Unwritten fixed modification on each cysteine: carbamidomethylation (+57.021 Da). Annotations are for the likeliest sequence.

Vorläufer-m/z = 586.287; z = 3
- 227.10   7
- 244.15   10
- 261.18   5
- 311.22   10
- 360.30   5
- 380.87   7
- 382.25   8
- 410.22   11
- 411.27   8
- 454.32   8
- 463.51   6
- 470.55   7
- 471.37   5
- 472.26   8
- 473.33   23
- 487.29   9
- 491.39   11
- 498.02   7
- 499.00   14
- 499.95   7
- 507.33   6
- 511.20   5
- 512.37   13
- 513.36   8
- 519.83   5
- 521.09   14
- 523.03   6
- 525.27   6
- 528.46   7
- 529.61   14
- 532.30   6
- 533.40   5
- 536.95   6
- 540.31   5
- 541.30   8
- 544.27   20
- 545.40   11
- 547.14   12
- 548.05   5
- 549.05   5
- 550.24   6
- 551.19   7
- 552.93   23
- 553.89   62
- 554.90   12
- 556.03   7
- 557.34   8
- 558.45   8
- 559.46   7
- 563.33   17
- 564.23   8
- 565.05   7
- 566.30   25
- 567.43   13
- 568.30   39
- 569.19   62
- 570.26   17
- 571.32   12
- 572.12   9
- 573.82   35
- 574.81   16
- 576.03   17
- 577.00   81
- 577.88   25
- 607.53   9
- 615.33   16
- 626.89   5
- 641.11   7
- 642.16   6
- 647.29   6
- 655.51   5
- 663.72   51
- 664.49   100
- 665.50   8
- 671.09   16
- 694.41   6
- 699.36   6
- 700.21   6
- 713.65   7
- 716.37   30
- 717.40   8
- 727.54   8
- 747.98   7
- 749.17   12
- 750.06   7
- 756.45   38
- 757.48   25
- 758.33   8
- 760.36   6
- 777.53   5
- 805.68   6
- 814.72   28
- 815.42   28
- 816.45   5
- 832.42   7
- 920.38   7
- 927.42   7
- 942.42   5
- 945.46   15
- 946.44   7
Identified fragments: y4+ 487.29, y5+ 544.27, y6+ 615.33, y7+ 716.37, y8+ 815.42, b7+ 942.42, b10++ 607.53, b2-NH3+ 227.10, b8-H2O++ 512.37, y7+ 13C 717.40, y8+ 13C 816.45
Call: KDYYEDKVTAGPQSR, probability 0.99
Modified residues: none
Explained intensity: 11%

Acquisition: Origin (species): Magallana gigas. Conditions of this sample: material: gill mitochondria; extract: phosphoprotein-enriched mitochondrial proteins. Peptides were generated by digestion with trypsin. MS2 resolution: low (0.5 m/z tolerance).